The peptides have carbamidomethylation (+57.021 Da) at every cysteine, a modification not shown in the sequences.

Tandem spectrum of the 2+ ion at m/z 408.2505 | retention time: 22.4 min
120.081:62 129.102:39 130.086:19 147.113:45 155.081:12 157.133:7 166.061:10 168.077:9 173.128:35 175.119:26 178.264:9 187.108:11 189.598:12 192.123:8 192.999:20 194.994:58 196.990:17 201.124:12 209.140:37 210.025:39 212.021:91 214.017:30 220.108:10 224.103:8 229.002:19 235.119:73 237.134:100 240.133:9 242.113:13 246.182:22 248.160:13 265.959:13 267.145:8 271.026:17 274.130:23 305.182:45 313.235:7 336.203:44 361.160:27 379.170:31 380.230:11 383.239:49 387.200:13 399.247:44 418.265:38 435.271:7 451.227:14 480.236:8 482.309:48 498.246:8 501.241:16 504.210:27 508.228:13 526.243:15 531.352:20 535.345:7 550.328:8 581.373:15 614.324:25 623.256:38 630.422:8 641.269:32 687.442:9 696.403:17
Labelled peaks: {"y1": 147.113, "y2": 248.160, "y3": 305.182, "y4": 418.265, "y5": 531.352, "y6": 630.422, "y7": 687.442, "y1-18": 129.102, "y1-17": 130.086, "y4-17(2+)": 201.124, "b2-18": 168.077, "b3-18": 267.145, "b4-18": 380.230, "parent-18(2+)": 399.247}
Rank 1: QGVLLGTK, probability 0.99
Modified residues: none
Molecular formula: C36H66N10O11
Matched intensity: 20%
Bonds covered: 7 of 7
From protein: Disabled homolog 2 (Dab2, P98078)
Location: 719-726
Organism: Mus musculus
Order not fixed by the main ion series: none
Likely co-fragmented peptide: HPGSFDVVHVK (3+, m/z 407.88): b2 235.119, y2 246.182, b4 379.170, y3 383.239, y4 482.309, b5 526.243, b6 641.269, y6 696.403

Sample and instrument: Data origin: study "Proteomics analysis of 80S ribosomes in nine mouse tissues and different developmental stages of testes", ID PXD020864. The sample was prepared from Mus musculus. Conditions of this sample: material: kidney; time: adult; extract: 80S ribosome (monosome) proteins. The protein sample was treated with trypsin for digestion. Mass spectrometer Orbitrap Fusion Lumos, fragmentation HCD.